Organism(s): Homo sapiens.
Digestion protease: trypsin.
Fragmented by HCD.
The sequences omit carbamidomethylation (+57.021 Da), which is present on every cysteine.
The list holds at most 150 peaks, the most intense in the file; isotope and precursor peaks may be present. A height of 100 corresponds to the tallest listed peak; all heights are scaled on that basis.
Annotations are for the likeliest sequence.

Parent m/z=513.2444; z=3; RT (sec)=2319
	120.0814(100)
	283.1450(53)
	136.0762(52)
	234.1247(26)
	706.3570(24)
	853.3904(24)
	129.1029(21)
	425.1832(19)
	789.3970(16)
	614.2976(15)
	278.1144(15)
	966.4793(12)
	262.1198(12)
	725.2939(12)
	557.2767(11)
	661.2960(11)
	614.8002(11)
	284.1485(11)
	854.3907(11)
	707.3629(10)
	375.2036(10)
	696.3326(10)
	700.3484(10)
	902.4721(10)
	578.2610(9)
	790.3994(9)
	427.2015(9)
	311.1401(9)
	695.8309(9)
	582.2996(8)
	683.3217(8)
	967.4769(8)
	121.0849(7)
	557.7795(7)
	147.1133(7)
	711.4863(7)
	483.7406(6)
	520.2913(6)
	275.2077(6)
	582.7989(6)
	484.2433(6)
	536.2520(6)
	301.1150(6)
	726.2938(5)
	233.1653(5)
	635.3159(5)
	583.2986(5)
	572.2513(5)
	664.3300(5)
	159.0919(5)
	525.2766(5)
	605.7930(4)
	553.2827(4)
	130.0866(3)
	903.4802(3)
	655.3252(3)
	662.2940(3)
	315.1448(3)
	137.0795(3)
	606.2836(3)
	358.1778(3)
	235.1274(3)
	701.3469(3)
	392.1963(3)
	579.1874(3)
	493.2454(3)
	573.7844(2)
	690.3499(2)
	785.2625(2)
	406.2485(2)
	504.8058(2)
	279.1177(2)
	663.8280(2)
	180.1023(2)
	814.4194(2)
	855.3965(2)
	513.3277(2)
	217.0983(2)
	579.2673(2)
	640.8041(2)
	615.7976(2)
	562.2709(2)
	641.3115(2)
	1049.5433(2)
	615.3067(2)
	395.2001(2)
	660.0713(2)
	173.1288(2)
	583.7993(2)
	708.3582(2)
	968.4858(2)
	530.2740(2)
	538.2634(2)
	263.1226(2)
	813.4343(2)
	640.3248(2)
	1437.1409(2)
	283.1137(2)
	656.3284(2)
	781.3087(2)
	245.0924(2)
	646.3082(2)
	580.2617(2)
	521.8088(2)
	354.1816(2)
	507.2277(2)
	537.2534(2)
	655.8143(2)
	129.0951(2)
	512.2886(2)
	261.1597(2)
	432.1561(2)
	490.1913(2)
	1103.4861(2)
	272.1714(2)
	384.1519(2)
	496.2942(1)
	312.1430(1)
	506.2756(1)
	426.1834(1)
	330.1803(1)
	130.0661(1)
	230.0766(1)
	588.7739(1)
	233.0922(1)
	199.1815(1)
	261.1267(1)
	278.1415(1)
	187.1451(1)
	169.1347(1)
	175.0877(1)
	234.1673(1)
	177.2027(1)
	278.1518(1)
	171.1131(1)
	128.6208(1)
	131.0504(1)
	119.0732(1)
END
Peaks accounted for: immonium F = 120.0814, a2 = 283.1450, immonium Y = 136.0762, internal NF-CO = 234.1247, y6 = 706.3570, y7 = 853.3904, y1-H2O = 129.1029, b3 = 425.1832, y7-CH4SO = 789.3970, y10++ = 614.2976, internal YN = 278.1144, y8 = 966.4793, internal NF = 262.1198, y9++ = 557.2767, y10++ 13C = 614.8002, a2 13C = 284.1485, y7 13C = 854.3907, y6 13C = 707.3629, internal NFL = 375.2036, y11++ 13C = 696.3326, y8-CH4SO = 902.4721, y7-CH4SO 13C = 790.3994, y7++ = 427.2015, b2 = 311.1401, y11++ = 695.8309, y10-CH4SO++ = 582.2996, y8 13C = 967.4769, immonium F 13C = 121.0849, y9++ 13C = 557.7795, y1 = 147.1133, y8++ = 483.7406, y4 = 520.2913, y2 = 275.2077, y10-CH4SO++ 13C = 582.7989, y8++ 13C = 484.2433, internal ADN = 301.1150, internal FL-CO = 233.1653, y5 = 635.3159, y10-CH4SO++ 13C2 = 583.2986, b4 = 572.2513, y9-CH4SO++ = 525.2766, y1-NH3 = 130.0866, y8-CH4SO 13C = 903.4802, immonium Y 13C = 137.0795, internal NF-CO 13C = 235.1274, y3 = 406.2485, internal YN 13C = 279.1177, y11-CH4SO++ = 663.8280, y7 13C2 = 855.3965, y9-CH4SO = 1049.5433, y10++ 13C2 = 615.3067, y7-CH4SO++ = 395.2001, y10-CH4SO++ 13C3 = 583.7993, y8 13C2 = 968.4858, internal YNFL = 538.2634, internal NF 13C = 263.1226, internal FL = 261.1597, internal ADNM = 432.1561, b2 13C = 312.1430, b3 13C = 426.1834, internal DN = 230.0766, internal LM[Oxidation] = 261.1267, internal FL-CO 13C = 234.1673
Leading candidate: FYNFLM[Oxidation]ADNMKK
How sure: 99%
Bond coverage: 11 of 11; From protein: Monoacylglycerol lipase ABHD2 (ABHD2, P08910); Position in protein: 255-266